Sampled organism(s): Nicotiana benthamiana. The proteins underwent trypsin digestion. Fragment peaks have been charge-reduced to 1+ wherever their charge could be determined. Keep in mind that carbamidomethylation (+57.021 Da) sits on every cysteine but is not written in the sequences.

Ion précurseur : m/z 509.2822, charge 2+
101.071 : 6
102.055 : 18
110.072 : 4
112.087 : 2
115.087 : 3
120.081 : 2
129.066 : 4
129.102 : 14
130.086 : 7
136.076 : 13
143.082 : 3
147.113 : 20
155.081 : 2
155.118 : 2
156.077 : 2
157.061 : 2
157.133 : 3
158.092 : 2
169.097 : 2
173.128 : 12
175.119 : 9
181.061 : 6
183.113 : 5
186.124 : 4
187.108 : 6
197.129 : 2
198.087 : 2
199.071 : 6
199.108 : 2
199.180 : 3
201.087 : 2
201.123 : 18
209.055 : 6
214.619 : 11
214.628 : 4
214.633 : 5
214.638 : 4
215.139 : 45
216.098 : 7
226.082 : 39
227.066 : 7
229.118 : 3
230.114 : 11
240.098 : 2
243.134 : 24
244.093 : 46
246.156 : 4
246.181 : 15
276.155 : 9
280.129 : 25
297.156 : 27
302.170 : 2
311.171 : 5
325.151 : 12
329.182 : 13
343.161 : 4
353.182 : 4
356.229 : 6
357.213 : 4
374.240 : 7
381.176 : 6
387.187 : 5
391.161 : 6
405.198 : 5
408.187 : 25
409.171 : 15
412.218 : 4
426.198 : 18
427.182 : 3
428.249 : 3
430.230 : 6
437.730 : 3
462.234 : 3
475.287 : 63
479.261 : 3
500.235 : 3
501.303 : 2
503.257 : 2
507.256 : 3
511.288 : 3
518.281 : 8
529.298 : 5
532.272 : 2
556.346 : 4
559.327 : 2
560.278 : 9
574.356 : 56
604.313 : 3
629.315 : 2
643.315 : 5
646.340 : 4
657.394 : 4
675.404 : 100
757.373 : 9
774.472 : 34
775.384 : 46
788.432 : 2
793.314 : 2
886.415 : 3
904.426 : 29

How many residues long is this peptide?
It has 9 residues.

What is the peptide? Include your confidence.
ENVTVTQVK
Posterior probability: 0.99

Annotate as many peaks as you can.
147.113 = y_1 | 246.181 = y_2 | 374.240 = y_3 | 475.287 = y_4 | 574.356 = y_5 | 675.404 = y_6 | 774.472 = y_7 | 244.093 = b_2 | 343.161 = b_3 | 129.102 = y_1-H2O | 130.086 = y_1-NH3 | 356.229 = y_3-H2O | 357.213 = y_3-NH3 | 556.346 = y_5-H2O | 657.394 = y_6-H2O | 226.082 = b_2-H2O | 227.066 = b_2-NH3 | 325.151 = b_3-H2O | 426.198 = b_4-H2O | 427.182 = b_4-NH3 | 102.055 = a_1 | 216.098 = a_2 | 173.128 = internal VT-CO | 183.113 = internal VT-H2O | 201.123 = internal VT | 230.114 = internal TQ | 302.170 = internal TVT | 311.171 = internal VTQ-H2O | 329.182 = internal VTQ | 428.249 = internal VTQV | 430.230 = internal TVTQ | 101.071 = imm. Q

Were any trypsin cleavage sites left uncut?
No missed cleavages.

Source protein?
Coatomer subunit delta (LOC104231067, A0A1U7WQT8, Nicotiana sylvestris), residues 123 to 131 (shared; other genes: 2).

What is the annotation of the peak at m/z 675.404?
The signal at m/z 675.404 is annotated y_6: the last 6 residues (TVTQVK), charge 1+.

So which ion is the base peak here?
At m/z 675.404: y_6, corresponding to the last 6 residues (TVTQVK), charge 1+.